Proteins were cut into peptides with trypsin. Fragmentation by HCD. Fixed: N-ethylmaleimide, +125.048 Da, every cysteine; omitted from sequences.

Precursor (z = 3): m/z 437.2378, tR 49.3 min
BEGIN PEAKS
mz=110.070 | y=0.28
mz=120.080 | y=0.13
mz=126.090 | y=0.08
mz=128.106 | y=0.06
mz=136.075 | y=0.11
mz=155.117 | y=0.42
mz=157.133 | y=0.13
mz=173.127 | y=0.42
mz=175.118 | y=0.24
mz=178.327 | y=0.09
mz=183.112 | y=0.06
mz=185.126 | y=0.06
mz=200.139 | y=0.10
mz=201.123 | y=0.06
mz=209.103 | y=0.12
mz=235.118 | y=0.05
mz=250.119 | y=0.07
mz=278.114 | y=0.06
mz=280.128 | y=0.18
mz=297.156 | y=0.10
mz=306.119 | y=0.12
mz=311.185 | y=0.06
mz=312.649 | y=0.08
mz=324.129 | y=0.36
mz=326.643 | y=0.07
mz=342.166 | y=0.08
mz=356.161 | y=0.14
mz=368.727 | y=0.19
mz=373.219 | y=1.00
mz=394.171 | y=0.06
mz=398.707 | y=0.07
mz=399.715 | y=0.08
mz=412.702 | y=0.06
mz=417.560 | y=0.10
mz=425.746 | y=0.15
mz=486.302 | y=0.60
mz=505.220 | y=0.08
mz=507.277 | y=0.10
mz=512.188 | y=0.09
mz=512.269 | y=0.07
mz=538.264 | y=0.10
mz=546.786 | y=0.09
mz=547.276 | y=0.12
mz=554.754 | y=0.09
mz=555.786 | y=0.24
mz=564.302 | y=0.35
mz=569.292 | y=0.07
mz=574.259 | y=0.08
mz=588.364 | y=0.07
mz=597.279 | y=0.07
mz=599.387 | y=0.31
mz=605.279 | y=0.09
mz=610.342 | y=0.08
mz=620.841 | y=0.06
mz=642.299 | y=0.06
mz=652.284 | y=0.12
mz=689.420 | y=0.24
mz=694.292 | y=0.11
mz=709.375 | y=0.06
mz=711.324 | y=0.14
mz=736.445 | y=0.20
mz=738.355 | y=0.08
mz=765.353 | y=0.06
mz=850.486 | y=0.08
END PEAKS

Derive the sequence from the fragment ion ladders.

The neutral mass calculated from the precursor m/z 437.2378 and charge 3+ is 1308.692 Da.

We read the y series from the C-terminus, starting from water plus a proton (19.018):
y1 175.118: +156.100 = R
y3 373.219: +198.101 = possibly P + T (order not shown)
y4 486.302: +113.083 = L/I
y5 599.387: +113.085 = L/I
y6 736.445: +137.058 = H
y7 850.486: +114.041 = N
The last y ion falls 459.21 short of MH+, which corresponds to a stretch of undetermined residues

Here is the b series, read from the N-terminus and starting from a proton (1.007):
b? 183.112: +182.105 = a stretch of undetermined residues
b? 297.156: +114.044 = N
b? 574.259: +277.103 = possibly N + Y (order not shown)
b? 711.324: +137.065 = H

The complement of y 850.486 lies 163.06 from b 297.156: Y

Result: {182.105}NYNHLL{198.101}R, incomplete where a mass is shown. L stands for leucine or isoleucine, which have the same mass.

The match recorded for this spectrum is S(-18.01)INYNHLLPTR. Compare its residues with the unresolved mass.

- S(-18.01)I: calculated 182.106, observed 182.105
- PT: calculated 198.100, observed 198.101
The peptide's calculated mass is 1308.694 Da.

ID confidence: 90%
Explained peaks: 373.219 (y3) | 486.302 (y4) | 155.117 (a2) | 564.302 (y9^2) | 599.387 (y5) | 110.070 (imm H) | 175.118 (y1) | 555.786 (y9-NH3^2) | 736.445 (y6) | 368.727 (y6^2) | 280.128 (b3-NH3) | 425.746 (y7^2) | 356.161 (b6^2) | 711.324 (b6) | 136.075 (imm Y) | 694.292 (b6-NH3) | 297.156 (b3) | 507.277 (y8^2) | 574.259 (b5) | 850.486 (y7) | 250.119 (internal-NY-CO) | 412.702 (b7^2) | 278.114 (internal-NY) | 620.841 (y10^2) | 183.112 (b2)